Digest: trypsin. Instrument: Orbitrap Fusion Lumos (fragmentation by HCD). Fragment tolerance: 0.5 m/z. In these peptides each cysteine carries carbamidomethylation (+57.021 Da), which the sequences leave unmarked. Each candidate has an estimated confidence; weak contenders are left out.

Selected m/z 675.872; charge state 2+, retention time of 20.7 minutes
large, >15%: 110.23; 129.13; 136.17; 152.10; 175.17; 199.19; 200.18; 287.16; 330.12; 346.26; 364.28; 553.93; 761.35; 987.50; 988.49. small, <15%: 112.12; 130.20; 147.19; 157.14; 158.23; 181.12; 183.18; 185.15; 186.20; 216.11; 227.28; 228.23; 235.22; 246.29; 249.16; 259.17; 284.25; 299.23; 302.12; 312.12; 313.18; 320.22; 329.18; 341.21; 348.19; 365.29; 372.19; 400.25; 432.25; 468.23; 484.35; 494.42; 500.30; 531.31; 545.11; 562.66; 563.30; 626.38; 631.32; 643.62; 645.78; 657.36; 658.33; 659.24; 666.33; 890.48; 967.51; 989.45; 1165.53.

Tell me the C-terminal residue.
Arginine (R).

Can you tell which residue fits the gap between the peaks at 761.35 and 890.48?
The gap equals 129.13 and corresponds to glutamate (E), which has a residue mass of 129.04.

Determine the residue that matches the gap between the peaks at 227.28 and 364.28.
That is a gap of 137.00, so it matches histidine (H) (residue mass 137.06).

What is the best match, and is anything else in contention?
LLHPETEAALTR
ID confidence: 0.99
Not ruled out: n/a

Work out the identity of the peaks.
y1 = 175.17; y5 = 531.31; y7 = 761.35; y8 = 890.48; y9 = 987.50; y9^2 = 494.42; b2 = 227.28; b3 = 364.28; y1-H2O = 157.14; y2-NH3 = 259.17; y10-H2O^2 = 553.93; b3-H2O = 346.26; a2 = 199.19; imm H = 110.23; b3 isotope = 365.29; y9 isotope = 988.49

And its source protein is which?
DNA-binding transcriptional regulator NtrC (glnG, P0AFB9), residues 339 to 350.

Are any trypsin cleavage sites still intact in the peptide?
No missed sites.

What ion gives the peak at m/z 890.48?
The peak at m/z 890.48 comes from y8, that is, the last 8 residues (ETEAALTR), charge 1+.